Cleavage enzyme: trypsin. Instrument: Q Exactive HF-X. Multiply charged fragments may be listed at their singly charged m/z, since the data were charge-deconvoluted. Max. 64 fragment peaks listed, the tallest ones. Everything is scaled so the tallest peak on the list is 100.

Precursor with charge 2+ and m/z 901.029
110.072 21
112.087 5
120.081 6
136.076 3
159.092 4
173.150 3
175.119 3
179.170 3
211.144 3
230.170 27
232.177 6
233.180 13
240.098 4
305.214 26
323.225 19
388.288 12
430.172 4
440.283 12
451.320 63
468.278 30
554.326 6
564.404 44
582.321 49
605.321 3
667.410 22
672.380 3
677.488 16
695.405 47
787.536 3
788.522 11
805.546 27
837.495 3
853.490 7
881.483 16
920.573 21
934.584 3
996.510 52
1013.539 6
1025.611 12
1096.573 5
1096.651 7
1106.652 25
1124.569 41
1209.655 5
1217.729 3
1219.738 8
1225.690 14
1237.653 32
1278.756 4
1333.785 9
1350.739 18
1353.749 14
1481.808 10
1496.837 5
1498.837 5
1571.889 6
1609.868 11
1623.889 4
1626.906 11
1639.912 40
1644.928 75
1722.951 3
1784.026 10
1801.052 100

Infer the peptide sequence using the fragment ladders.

From precursor m/z 901.029 and charge 2+, the neutral mass comes to 1800.043 Da.

y series read C-terminus first; origin at water plus a proton (19.018):
y1 451.320: +432.302 = K(+304.21)
y2 564.404: +113.084 = L/I
y3 677.488: +113.084 = L/I
y4 805.546: +128.058 = Q
y5 920.573: +115.027 = D
y6 1106.652: +186.079 = W
y7 1219.738: +113.086 = L/I
y8 1333.785: +114.047 = N
Beyond the last y ion, up to the whole peptide (MH+): 467.27 = Y with the terminal +304.21

b ladder, starting at 1.007 for a proton, read from the N-terminus:
b1 468.278: +467.271 = Y with the terminal +304.21
b2 582.321: +114.043 = N
b3 695.405: +113.084 = L/I
b4 881.483: +186.078 = W
b5 996.510: +115.027 = D
b6 1124.569: +128.059 = Q
b7 1237.653: +113.084 = L/I
b8 1350.739: +113.086 = L/I
Step from the final b ion to the whole peptide (MH+ - H2O): 432.30 = K(+304.21)

Matched to [TMTpro]-YNIWDQILK[TMTpro], 1800.043 Da calc. The ladders do not distinguish L from I.

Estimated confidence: 0.99
Fragment annotation:
- Imm-Y, 136.076
- Imm-W, 159.092
- cleaved tag, 305.214
- int WDQ, 430.172
- a1+, 440.283
- y1+, 451.320
- b1+, 468.278
- a2+, 554.326
- y2+, 564.404
- b2+, 582.321
- a3+, 667.410
- y3+, 677.488
- b3+, 695.405
- y4-H2O+, 787.536
- y4-NH3+, 788.522
- y4+, 805.546
- a4+, 853.490
- b4+, 881.483
- y5+, 920.573
- b5+, 996.510
- a6+, 1096.573
- y6+, 1106.652
- b6+, 1124.569
- a7+, 1209.655
- y7+, 1219.738
- b7+, 1237.653
- y8+, 1333.785
- b8+, 1350.739
- precursor+, 1801.052